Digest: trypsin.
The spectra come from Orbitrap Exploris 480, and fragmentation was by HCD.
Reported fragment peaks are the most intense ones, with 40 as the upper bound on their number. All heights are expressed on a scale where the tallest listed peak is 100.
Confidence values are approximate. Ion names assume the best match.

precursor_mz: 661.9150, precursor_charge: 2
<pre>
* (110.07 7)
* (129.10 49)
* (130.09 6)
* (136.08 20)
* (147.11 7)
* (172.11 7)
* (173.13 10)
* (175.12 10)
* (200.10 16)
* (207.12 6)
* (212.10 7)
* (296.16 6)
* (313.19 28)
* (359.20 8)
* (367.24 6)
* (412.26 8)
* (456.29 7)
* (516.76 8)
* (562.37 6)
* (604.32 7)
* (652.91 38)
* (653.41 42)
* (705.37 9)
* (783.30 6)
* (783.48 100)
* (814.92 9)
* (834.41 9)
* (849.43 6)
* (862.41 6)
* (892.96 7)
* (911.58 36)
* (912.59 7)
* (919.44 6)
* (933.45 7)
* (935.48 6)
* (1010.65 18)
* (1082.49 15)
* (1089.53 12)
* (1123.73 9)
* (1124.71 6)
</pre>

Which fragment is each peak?
172.11: a2
175.12: y1
200.10: b2
296.16: b3-17
313.19: b3
359.20: y3
412.26: b4
456.29: y8(2+)
562.37: y10(2+)
652.91: precursor-18(2+)
653.41: precursor-17(2+)
783.48: y7
911.58: y8
1010.65: y9
1123.73: y10

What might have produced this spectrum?
  QALVKPTLIPSR - 99%

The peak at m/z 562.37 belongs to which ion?
What appears at m/z 562.37 is y10(2+), namely the last 10 residues (LVKPTLIPSR), charge 2+.

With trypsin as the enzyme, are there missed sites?
Missed sites: 0.

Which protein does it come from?
Damage-control phosphatase ARMT1-like metal-binding domain-containing protein (C3Y92_06435, A0A4P6HJ70, Solidesulfovibrio carbinolicus), residues 122 to 133.

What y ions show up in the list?
y1, y3, y7, y8, y9 and y10.